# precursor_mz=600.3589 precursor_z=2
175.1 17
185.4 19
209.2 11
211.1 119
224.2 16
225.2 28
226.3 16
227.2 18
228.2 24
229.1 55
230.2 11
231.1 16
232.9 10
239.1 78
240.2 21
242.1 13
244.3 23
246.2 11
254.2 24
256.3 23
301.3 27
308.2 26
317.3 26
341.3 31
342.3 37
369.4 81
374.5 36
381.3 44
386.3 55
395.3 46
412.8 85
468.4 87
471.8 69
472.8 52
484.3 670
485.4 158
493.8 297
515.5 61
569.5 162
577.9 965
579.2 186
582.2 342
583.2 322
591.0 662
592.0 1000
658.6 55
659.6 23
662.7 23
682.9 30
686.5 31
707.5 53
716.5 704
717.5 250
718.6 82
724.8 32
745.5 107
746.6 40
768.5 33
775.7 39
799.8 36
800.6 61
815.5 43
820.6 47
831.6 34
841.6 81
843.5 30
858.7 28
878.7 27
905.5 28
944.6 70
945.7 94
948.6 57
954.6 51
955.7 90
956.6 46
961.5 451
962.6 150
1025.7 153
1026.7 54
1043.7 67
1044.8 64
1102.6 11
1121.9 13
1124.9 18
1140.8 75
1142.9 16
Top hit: RVLDE[Methyl]LTLAR (0.85)
Chemical formula: C52H94N16O16
Monoisotopic mass: 1198.7034 Da
Precursor error: -0.1 ppm
Intensity explained: 34%
Backbone bonds with an ion: 7 of 9
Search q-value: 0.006
Identified fragments: y2-NH3 229.1; b2-NH3 239.1; y2 246.2; b2 256.3; y3-NH3 342.3; b3 369.4; b4 484.3; b4 isotope 485.4; prec-H2O++ 591.0; y6 716.5; y6 isotope 717.5; y7 831.6; b7 841.6; y8 944.6; b8 954.6; b9 1025.7; y9 1043.7

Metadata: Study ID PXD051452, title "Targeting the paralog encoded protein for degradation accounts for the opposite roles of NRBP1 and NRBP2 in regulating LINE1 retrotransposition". Sample origin: Homo sapiens. Sample details: strain: MCF-7; material: cells; extract: immunoprecipitate, in-gel trypsin digest. Proteolytic enzyme: trypsin. The fragment scans are low resolution (about ±0.5 m/z).